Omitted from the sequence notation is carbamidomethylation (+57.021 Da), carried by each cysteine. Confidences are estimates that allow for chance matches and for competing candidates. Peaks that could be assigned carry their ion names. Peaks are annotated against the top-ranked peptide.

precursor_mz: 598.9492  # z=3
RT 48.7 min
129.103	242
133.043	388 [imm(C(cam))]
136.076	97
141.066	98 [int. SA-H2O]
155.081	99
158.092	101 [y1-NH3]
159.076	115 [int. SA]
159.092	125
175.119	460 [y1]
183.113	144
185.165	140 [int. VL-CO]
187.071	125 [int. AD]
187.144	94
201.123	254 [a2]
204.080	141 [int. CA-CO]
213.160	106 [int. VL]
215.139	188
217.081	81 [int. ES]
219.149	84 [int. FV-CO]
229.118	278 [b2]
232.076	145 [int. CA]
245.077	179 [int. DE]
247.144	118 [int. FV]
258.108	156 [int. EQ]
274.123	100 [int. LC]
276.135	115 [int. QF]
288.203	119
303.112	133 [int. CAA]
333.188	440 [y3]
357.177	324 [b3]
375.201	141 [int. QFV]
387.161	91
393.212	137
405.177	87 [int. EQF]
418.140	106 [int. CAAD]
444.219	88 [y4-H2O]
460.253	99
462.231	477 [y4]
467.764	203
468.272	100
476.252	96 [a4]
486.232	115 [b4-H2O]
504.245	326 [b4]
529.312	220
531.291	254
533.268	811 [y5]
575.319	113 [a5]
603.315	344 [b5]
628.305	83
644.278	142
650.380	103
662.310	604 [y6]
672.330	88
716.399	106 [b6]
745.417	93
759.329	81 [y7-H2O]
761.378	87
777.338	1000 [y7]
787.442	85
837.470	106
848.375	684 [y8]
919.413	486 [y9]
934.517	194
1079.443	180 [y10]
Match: VEQFVLCAADEAESAR
Match probability: 0.99
Modified residues: only the fixed ones; Elemental formula: C75H119N21O28S; Intensity explained: 76%; Protein's organism: Frankia alni; Observed mass: 1793.826 Da; Residues the ladder does not order: V1-E2, S14-A15

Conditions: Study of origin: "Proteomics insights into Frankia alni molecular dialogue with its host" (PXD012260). The sample comes from Frankia alni ACN14a. The sample: strain: ACN14a. Digestion enzyme: trypsin. The mass spectrometer used for acquisition was Q Exactive.